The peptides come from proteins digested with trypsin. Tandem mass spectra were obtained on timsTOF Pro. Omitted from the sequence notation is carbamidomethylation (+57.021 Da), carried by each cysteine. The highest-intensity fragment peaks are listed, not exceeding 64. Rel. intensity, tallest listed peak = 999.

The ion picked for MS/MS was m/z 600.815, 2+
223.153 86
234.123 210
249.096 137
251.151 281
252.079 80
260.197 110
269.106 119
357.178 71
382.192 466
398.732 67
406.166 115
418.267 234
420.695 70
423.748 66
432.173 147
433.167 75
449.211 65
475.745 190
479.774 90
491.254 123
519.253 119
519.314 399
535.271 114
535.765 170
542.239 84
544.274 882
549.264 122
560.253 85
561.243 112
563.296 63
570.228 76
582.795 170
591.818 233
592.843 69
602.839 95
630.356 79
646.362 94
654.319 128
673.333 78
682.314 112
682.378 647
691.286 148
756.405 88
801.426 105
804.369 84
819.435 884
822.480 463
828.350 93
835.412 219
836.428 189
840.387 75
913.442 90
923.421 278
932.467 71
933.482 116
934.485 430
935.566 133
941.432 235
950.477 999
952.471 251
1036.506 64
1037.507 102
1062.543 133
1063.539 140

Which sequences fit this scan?
  LHMHYTGTLK	99%

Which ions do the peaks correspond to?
{"260.197": "y2", "418.267": "y4", "519.314": "y5", "682.378": "y6", "819.435": "y7", "950.477": "y8", "475.745": "y8^2", "544.274": "y9^2", "251.151": "b2", "382.192": "b3", "519.253": "b4", "682.314": "b5", "840.387": "b7", "420.695": "b7^2", "941.432": "b8", "801.426": "y7-H2O", "932.467": "y8-H2O", "535.271": "y9-H2O^2", "535.765": "y9-NH3^2", "923.421": "b8-H2O", "1036.506": "b9-H2O", "223.153": "a2", "491.254": "a4", "654.319": "a5", "913.442": "a8", "269.106": "internal HM", "406.166": "internal HMH", "432.173": "internal MHY"}

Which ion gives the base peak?
m/z 950.477 is y8: the last 8 residues (MHYTGTLK), charge 1+.